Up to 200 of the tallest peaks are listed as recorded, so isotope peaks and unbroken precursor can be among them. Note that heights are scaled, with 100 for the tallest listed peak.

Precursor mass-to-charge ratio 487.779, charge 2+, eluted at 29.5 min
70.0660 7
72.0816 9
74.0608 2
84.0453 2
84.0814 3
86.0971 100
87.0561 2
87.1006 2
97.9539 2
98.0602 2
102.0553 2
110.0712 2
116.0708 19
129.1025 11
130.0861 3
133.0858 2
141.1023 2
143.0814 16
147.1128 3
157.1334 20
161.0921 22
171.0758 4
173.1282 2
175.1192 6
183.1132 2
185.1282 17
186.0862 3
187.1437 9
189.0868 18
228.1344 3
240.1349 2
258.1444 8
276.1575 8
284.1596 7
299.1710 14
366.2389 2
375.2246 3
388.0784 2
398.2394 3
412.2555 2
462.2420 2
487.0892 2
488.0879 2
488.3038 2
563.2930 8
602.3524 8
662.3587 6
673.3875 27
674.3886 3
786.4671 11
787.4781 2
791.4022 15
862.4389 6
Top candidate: STIANLVEK
Assignment confidence: near certain, 99%
Competing matches: -
Modified residues: none
Theoretical neutral mass: 973.5444 Da
Cleavages seen: 6 of 8
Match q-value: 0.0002
Protein: Multifunctional fusion protein (cysC, A0A0H3C9Q7)
Residues: 474-482
Taxon: Caulobacter vibrioides
Stretches of unproven order: S1-T2, N5-L6
Fragment matches: imm(V) at 72.08, imm(T) at 74.06, imm(E-H2O) at 84.05, imm(K-NH3) at 84.08, imm(L/I) at 86.10, imm(N) at 87.06, imm(L/I) iso1 at 87.10, imm(E) at 102.06, y1-H2O at 129.10, y1-NH3 at 130.09, y1 at 147.11, a2 at 161.09, b2-H2O at 171.08, int AN at 186.09, b2 at 189.09, int NL at 228.13, y2-H2O at 258.14, y2 at 276.16, b3-H2O at 284.16, int IAN at 299.17, y3 at 375.22, int ANLV at 398.24, int IANL at 412.26, y5 at 602.35, y6 at 673.39, y6 iso1 at 674.39, y7 at 786.47
Probably mixed in: LAEVTWTR (2+, m/z 488.27): y1 at 175.12, b2 at 185.13, y4 at 563.29, y5 at 662.36, y6 at 791.40, y7 at 862.44

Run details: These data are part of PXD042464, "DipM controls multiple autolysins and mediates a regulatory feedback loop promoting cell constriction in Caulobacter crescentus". The sample is from Caulobacter vibrioides. Experimental condition: strain: NA1000 derivative; material: cells; extract: anti-FLAG co-immunoprecipitation after formaldehyde crosslinking. Digest: trypsin. Acquisition details: instrument Q Exactive Plus, fragmentation HCD.